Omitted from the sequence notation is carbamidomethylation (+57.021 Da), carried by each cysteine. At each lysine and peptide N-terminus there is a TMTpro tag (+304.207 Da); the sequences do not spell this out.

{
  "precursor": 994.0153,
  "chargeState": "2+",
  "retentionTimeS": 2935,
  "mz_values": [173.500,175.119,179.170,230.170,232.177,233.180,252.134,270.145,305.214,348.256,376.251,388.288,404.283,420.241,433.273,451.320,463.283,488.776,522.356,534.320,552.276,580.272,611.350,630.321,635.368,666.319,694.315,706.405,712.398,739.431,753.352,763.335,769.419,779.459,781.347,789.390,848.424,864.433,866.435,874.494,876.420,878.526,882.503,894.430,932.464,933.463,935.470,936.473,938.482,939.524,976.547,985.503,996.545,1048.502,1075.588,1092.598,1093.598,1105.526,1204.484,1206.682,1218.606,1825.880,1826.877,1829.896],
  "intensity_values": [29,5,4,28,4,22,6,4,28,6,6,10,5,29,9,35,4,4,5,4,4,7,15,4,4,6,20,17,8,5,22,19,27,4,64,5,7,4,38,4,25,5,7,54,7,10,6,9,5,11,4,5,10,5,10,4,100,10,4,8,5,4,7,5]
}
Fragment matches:
m/z 451.320: y1 +K
m/z 611.350: y2 +C
m/z 712.398: y3 +T
m/z 769.419: y4 +G
m/z 882.503: y5 +L
m/z 939.524: y6 +G
m/z 996.545: y7 +G
m/z 1093.598: y8 +P
m/z 1206.682: y9 +L
m/z 420.241: b1 +D
m/z 580.272: b2 +C
m/z 694.315: b3 +N
m/z 781.347: b4 +S
m/z 894.430: b5 +L
m/z 1048.502: b7 +PG
m/z 1105.526: b8 +G
m/z 1218.606: b9 +L
m/z 1075.588: y8-H2O
m/z 763.335: b4-H2O
m/z 876.420: b5-H2O
m/z 552.276: a2
m/z 666.319: a3
m/z 753.352: a4
m/z 866.435: a5
m/z 985.503: prec-NH3++
m/z 305.214: intact tag
Assignment: DCNSLPGGLGTCK
Posterior probability: 99%
Formula: C70[13C]14H141N19[15N]4O27S2 | Theoretical neutral mass: 1986.0160 Da | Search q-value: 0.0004 | Taxon: Rattus norvegicus | Precursor neutral mass: 1986.016 Da

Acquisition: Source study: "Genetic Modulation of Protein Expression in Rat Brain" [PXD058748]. The sample under study is from Rattus norvegicus. Proteins were subjected to digestion with trypsin. Note that the data were acquired on Orbitrap Fusion with HCD fragmentation.